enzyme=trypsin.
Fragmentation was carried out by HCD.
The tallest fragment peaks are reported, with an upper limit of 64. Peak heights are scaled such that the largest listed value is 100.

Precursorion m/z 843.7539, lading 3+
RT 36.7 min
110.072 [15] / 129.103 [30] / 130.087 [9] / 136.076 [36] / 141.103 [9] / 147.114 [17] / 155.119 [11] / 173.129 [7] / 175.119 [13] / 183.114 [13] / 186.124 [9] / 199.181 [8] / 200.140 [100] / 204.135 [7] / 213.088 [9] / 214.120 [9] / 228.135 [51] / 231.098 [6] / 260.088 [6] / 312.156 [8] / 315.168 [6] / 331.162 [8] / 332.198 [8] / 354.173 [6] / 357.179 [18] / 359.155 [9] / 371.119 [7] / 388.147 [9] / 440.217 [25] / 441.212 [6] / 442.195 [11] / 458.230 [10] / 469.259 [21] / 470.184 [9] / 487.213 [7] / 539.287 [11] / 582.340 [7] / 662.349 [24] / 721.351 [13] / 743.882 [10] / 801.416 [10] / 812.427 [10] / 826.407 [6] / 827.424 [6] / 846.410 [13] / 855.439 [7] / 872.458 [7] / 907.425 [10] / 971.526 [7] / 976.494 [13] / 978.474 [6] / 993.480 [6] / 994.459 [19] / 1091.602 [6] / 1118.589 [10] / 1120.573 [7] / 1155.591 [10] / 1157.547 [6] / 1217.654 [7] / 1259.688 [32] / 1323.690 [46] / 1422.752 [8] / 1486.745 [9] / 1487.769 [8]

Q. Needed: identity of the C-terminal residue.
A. The residue is lysine (K).

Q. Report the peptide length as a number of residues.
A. The peptide has 23 residues.

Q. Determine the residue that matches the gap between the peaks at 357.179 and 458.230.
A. Gap of 101.051 observed, consistent with residue mass 101.048 for threonine (T).

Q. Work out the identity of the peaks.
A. 147.114: y1 | 204.135: y2 | 332.198: y3 | 469.259: y4 | 582.340: y5 | 1155.591: y10 | 1323.690: y12 | 662.349: y12²⁺ | 1486.745: y13 | 743.882: y13²⁺ | 228.135: b2 | 357.179: b3 | 458.230: b4 | 129.103: y1-H2O | 130.087: y1-NH3 | 186.124: y2-H2O | 315.168: y3-NH3 | 1091.602: y10-CH4SO | 1259.688: y12-CH4SO | 1422.752: y13-CH4SO | 978.474: y18-NH3²⁺ | 440.217: b4-H2O | 539.287: b5-H2O | 200.140: a2 | 213.088: internal-ET-H2O | 231.098: internal-ET | 260.088: internal-GSD | 359.155: internal-GSDV | 388.147: internal-QGSD | 110.072: H immonium | 136.076: Y immonium

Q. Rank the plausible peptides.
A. NIETVQGSDVYPAGQQM(ox)LIHQGK, probability 99%

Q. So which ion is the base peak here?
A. Assignment for m/z 200.140: a2, i.e. the first 2 residues (NI), charge 1+, minus CO.

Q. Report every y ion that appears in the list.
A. y1, y2, y3, y4, y5, y10, y12 and y13.

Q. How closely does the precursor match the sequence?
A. The calculated value is m/z 843.7516, and the resulting error is +2.7 ppm.

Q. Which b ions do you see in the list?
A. b2, b3 and b4.